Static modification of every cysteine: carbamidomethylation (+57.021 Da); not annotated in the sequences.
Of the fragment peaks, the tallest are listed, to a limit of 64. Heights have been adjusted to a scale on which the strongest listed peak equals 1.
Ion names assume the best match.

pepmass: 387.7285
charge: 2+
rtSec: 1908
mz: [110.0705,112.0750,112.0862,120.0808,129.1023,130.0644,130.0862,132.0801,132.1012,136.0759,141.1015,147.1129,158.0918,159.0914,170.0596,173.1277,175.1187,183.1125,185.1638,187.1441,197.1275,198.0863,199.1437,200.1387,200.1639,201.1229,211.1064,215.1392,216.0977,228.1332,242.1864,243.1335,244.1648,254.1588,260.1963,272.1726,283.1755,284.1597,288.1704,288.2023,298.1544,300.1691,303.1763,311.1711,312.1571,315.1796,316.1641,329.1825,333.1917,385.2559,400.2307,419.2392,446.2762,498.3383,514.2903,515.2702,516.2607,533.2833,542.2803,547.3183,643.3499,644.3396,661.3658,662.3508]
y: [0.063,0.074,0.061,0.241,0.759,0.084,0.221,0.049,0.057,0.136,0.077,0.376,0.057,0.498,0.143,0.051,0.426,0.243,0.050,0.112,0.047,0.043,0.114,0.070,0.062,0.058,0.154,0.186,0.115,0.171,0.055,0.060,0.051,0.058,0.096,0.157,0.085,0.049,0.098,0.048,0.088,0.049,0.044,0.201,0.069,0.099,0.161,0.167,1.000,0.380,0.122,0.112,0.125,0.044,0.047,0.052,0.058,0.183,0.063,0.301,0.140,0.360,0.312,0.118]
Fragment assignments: y1 +K = 147.1129; y2 +W = 333.1917; y3 +I = 446.2762; y4 +T = 547.3183; y5 +N = 661.3658; b2 +LN = 228.1332; b3 +T = 329.1825; y1-H2O = 129.1023; y1-NH3 = 130.0862; y2-H2O = 315.1796; y2-NH3 = 316.1641; y5-H2O = 643.3499; y5-NH3 = 644.3396; b2-NH3 = 211.1064; b3-H2O = 311.1711; b3-NH3 = 312.1571; a2 = 200.1387; TI-CO internal = 187.1441; TI-H2O internal = 197.1275; NT-H2O internal = 198.0863; TI internal = 215.1392; NT internal = 216.0977; IW internal = 300.1691; Imm-W = 159.0914
Leading candidate: LNTIWK (confidence 99%)
Modified residues: none; Error: -1.5 ppm; Bonds covered: 5 of 5; Precursor neutral mass: 773.442 Da

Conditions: Experimental condition: run type: standard. Peptides were fragmented with HCD. Sample: chemically synthesised peptides.